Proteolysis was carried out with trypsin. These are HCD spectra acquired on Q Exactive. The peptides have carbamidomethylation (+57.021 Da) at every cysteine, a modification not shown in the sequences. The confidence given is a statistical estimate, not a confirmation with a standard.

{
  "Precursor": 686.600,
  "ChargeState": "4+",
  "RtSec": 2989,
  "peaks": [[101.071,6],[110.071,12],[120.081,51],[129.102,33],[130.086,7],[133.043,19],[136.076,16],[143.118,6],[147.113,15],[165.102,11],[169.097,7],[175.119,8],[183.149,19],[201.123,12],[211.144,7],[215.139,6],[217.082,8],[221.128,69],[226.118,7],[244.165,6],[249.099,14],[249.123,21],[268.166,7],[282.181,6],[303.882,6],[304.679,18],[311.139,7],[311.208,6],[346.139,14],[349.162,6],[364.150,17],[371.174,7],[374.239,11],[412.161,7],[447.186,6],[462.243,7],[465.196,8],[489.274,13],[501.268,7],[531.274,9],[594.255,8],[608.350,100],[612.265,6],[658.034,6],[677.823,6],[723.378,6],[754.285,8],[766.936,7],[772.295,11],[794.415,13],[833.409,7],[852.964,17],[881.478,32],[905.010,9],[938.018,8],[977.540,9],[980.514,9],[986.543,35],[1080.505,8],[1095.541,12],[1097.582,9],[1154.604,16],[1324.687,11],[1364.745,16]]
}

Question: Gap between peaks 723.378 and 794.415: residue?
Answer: The distance between the peaks is 71.037, which fits the residue mass of alanine (A), 71.037.

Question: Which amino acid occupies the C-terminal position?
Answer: K = lysine.

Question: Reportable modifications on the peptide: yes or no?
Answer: The answer is no.

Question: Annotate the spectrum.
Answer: [(147.11, "y1+"), (374.24, "y3+"), (608.35, "y5+"), (304.68, "y5++"), (723.38, "y6+"), (794.42, "y7+"), (980.51, "y9+"), (1095.54, "y10+"), (1324.69, "y12+"), (852.96, "y16++"), (881.48, "y17++"), (938.02, "y18++"), (986.54, "y19++"), (658.03, "y19+++"), (249.12, "b2+"), (364.15, "b3+"), (465.20, "b4+"), (612.27, "b5+"), (772.30, "b6+"), (129.10, "y1-H2O+"), (130.09, "y1-NH3+"), (977.54, "y19-H2O++"), (346.14, "b3-H2O+"), (447.19, "b4-H2O+"), (594.26, "b5-H2O+"), (754.29, "b6-H2O+"), (221.13, "a2+"), (169.10, "PA internal"), (183.15, "PL-CO internal"), (201.12, "VT internal"), (211.14, "PL internal"), (217.08, "DT internal"), (226.12, "GPA internal"), (268.17, "PLG internal"), (282.18, "PAL internal"), (349.16, "PHN internal"), (371.17, "CPL internal"), (462.24, "PHNL internal"), (110.07, "immonium H"), (120.08, "immonium F"), (133.04, "immonium C(cam)")]

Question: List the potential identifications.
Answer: TFDTFCPLGPALVTKDSVADPHNLK (confidence 0.99)

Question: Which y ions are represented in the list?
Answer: y1, y3, y5, y6, y7, y9, y10, y12, y16, y17, y18 and y19.